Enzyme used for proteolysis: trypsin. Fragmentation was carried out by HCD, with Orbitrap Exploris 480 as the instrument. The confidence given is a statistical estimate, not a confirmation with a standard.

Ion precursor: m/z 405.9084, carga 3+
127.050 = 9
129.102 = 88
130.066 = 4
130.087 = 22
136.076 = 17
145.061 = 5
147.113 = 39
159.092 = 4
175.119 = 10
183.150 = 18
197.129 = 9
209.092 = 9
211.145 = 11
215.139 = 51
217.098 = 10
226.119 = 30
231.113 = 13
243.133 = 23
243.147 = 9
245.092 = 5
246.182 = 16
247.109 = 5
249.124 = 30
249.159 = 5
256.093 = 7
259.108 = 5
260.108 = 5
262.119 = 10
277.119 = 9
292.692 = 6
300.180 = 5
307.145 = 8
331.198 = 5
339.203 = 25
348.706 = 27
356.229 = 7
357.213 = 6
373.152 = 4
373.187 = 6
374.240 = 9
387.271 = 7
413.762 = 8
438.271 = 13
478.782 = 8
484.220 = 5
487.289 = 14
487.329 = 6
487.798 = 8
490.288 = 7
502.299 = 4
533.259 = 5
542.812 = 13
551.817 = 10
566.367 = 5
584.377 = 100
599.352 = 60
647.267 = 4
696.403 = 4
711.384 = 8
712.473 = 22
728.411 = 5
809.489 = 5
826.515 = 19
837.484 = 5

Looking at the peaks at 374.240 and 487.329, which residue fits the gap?
Spacing 113.089 -> leucine or isoleucine (L/I), residue mass 113.084.

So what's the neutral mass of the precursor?
1214.703 Da, where the mass equals 3 times (m/z − 1.00728).

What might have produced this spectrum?
LEFNKPLQVK (prob. 99%)

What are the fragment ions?
y(1) 147.113, y(2) 246.182, y(3) 374.240, y(4) 487.329, y(5) 584.377, y(5) 2+ 292.692, y(6) 712.473, y(7) 826.515, y(7) 2+ 413.762, y(9) 2+ 551.817, b(2) 243.133, y(1)-H2O 129.102, y(1)-NH3 130.087, y(3)-H2O 356.229, y(3)-NH3 357.213, y(7)-NH3 809.489, y(8)-NH3 2+ 478.782, y(9)-H2O 2+ 542.812, b(6)-H2O 711.384, a(2) 215.139, int(PL-CO) 183.150, int(PL) 211.145, int(NK) 243.147, int(EF-CO) 249.124, int(EF-H2O) 259.108, int(FN) 262.119, int(EF) 277.119, int(PLQ) 339.203, int(PLQV) 438.271

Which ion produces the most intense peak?
m/z 584.377 is y(5): the last 5 residues (PLQVK), charge 1+.

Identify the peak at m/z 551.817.
The peak at m/z 551.817 is the ion y(9) 2+, which here means the last 9 residues (EFNKPLQVK), charge 2+.

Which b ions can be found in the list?
b2.

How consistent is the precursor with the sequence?
The calculated m/z equals 405.9080; accordingly, the error equals +0.9 ppm.